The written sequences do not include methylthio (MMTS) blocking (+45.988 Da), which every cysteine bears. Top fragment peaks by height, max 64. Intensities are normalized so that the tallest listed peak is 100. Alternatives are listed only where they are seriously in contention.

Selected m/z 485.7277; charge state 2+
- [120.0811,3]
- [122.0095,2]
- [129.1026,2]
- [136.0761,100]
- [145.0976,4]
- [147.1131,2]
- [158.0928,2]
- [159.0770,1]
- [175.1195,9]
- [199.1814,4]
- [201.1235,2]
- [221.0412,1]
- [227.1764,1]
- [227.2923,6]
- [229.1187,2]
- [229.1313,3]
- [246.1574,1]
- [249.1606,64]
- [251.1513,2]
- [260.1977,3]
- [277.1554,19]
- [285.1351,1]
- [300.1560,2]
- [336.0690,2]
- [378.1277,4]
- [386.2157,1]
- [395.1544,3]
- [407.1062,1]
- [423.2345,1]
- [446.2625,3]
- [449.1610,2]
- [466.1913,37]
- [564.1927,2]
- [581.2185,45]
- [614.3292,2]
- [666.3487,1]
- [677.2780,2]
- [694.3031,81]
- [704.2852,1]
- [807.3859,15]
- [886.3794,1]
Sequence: YLIDACAR
Confidence: confident, 99%
Runners-up: nothing close
Order not shown by the fragments: none
Assigned peaks: {"175.1195": "y1", "246.1574": "y2", "395.1544": "y3", "466.1913": "y4", "581.2185": "y5", "694.3031": "y6", "807.3859": "y7", "277.1554": "b2", "158.0928": "y1-NH3", "229.1313": "y2-NH3", "378.1277": "y3-NH3", "449.1610": "y4-NH3", "564.1927": "y5-NH3", "677.2780": "y6-NH3", "249.1606": "a2", "199.1814": "int LI-CO", "201.1235": "int ID-CO", "221.0412": "int AC", "227.1764": "int LI", "229.1187": "int ID", "300.1560": "int IDA", "336.0690": "int DAC", "407.1062": "int DACA", "136.0761": "immonium Y"}

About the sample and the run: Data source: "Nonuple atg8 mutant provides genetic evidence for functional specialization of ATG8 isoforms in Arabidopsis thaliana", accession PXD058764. The sample material stems from Arabidopsis thaliana. Sample details: strain: Col-0; material: seedlings, 7-day-old; extract: streptavidin pull-down of biotinylated proteins, on-bead trypsin digest. Proteolysis was carried out with trypsin. Mass spectrometer Orbitrap Exploris 480, fragmentation HCD.